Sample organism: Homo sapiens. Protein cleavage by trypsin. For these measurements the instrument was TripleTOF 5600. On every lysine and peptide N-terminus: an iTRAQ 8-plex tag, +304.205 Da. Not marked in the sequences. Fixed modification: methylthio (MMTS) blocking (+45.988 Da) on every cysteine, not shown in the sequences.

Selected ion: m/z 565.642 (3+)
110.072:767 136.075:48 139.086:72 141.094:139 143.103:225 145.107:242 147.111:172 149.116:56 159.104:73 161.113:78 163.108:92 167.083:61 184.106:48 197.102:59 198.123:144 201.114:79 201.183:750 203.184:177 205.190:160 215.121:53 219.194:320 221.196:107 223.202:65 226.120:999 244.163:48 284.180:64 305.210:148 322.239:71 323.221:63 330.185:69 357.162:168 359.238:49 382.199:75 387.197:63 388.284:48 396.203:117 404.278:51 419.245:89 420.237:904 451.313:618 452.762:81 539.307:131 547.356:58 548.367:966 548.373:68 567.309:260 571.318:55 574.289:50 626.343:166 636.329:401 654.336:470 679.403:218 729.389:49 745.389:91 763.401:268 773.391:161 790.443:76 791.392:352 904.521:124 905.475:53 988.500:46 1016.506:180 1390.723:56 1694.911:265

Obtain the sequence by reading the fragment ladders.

The uncharged mass of the precursor at m/z 565.642 (3+) is 1693.904 Da.

Series: y; read from: C-terminus; start: water plus a proton (19.018):
y1 451.313: +432.295 = K(+304.21)
y2 548.373: +97.060 = P
y3 679.403: +131.030 = M
y5 904.521: +225.118 = tentatively P + Q, order unknown
MH+ - last y ion: 790.39 = a gap (residues unknown)

With a proton (1.007) as the starting point, the b ladder from the N-terminus reads:
b1 420.237: +419.230 = D with the terminal +304.21
b2 567.309: +147.072 = F
b3 654.336: +87.027 = S
b4 791.392: +137.056 = H
b6 1016.506: +225.114 = tentatively P + Q, order unknown
Step from the final b ion to the whole peptide (MH+ - H2O): 660.39 = a gap (residues unknown)

Partial sequence: DFSH{225.114}MPK.

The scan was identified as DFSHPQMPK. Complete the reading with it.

The gap of 225.114 is PQ, calculated 225.111.
Its calculated mass is 1693.907 Da, and the precursor gives 1693.904.

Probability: 99%
Labelled peaks: 451.313 [y1] | 548.373 [y2] | 679.403 [y3] | 904.521 [y5] | 452.762 [y5^2] | 420.237 [b1] | 567.309 [b2] | 654.336 [b3] | 791.392 [b4] | 396.203 [b4^2] | 1016.506 [b6] | 574.289 [b7^2] | 790.443 [y4-NH3] | 636.329 [b3-H2O] | 773.391 [b4-H2O] | 387.197 [b4-H2O^2] | 539.307 [a2] | 626.343 [a3] | 763.401 [a4] | 1694.911 [parent] | 198.123 [int PQ-CO] | 226.120 [int PQ] | 110.072 [imm(H)] | 305.210 [intact tag]